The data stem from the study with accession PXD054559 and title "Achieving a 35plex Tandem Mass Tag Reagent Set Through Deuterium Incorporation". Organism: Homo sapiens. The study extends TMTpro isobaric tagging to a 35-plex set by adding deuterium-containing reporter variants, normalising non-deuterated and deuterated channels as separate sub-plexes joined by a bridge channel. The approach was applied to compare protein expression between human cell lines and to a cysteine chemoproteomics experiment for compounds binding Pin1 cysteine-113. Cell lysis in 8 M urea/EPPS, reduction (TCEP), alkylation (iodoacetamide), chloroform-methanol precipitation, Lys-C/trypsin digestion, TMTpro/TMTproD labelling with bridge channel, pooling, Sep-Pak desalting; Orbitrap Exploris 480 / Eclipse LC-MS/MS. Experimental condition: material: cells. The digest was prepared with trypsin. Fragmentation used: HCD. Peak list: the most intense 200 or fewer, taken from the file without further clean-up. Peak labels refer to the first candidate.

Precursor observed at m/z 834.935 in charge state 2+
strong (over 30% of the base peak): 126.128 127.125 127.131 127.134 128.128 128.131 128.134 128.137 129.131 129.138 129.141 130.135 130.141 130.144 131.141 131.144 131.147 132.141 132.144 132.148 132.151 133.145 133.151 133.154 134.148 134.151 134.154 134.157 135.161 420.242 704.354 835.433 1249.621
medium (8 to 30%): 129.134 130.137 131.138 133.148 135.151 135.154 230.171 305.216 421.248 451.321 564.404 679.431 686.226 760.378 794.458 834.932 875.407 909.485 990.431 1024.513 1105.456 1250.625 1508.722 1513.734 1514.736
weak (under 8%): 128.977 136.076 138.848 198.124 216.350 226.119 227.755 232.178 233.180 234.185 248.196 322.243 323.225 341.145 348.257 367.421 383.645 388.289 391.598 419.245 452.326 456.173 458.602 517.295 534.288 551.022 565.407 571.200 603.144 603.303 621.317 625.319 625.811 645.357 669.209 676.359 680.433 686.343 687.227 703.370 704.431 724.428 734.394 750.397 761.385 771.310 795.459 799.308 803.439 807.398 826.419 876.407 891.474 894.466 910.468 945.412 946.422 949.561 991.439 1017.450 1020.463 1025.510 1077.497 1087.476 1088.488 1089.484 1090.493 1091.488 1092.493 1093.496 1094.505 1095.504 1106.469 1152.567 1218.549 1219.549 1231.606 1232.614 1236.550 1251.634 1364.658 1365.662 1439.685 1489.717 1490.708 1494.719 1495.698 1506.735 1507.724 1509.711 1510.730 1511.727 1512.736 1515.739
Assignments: 451.32 y1; 564.40 y2; 679.43 y3; 794.46 y4; 909.49 y5; 1024.51 y6; 1152.57 y7; 1249.62 y8; 625.32 y8++; 420.24 b1; 517.30 b2; 645.36 b3; 760.38 b4; 875.41 b5; 990.43 b6; 1105.46 b7; 1218.55 b8; 891.47 y5-H2O; 1231.61 y8-H2O; 826.42 precursor-NH3++; 834.93 precursor++; 198.12 int PQ-CO; 226.12 int PQ; 341.15 int PQD; 456.17 int PQDD; 571.20 int PQDDD; 686.23 int PQDDDD; 305.22 whole tag; 126.13 reporter ion; 127.13 reporter ion; 127.13 reporter ion; 127.13 reporter ion; 128.13 reporter ion; 128.13 reporter ion; 128.13 reporter ion; 128.14 reporter ion; 129.13 reporter ion; 129.13 reporter ion; 129.14 reporter ion; 129.14 reporter ion; 130.14 reporter ion; 130.14 reporter ion; 130.14 reporter ion; 130.14 reporter ion; 131.14 reporter ion; 131.14 reporter ion; 131.14 reporter ion; 131.15 reporter ion; 132.14 reporter ion; 132.14 reporter ion; 132.15 reporter ion; 132.15 reporter ion; 133.15 reporter ion; 133.15 reporter ion; 133.15 reporter ion; 133.15 reporter ion; 134.15 reporter ion; 134.15 reporter ion; 134.15 reporter ion; 134.16 reporter ion; 135.15 reporter ion; 135.15 reporter ion; 135.16 reporter ion; 421.25 b1 M+1; 452.33 y1 M+1; 565.41 y2 M+1; 680.43 y3 M+1; 687.23 int PQDDDD M+1; 761.39 b4 M+1; 795.46 y4 M+1; 835.43 precursor++ M+1; 876.41 b5 M+1; 991.44 b6 M+1; 1025.51 y6 M+1; 1106.47 b7 M+1; 1219.55 b8 M+1; 1232.61 y8-H2O M+1; 1250.63 y8 M+1; 1251.63 y8 M+2
Sequence: [+304.2071]-DPQDDDDLK[+304.2071] (high, 99%)
Molecular formula: C58[13C]14H115N13[15N]4O27 | Explained intensity: 86% | Source protein: Transcriptional adapter 1 (TADA1, Q96BN2) | Position in protein: 129-137 | Taxon: Homo sapiens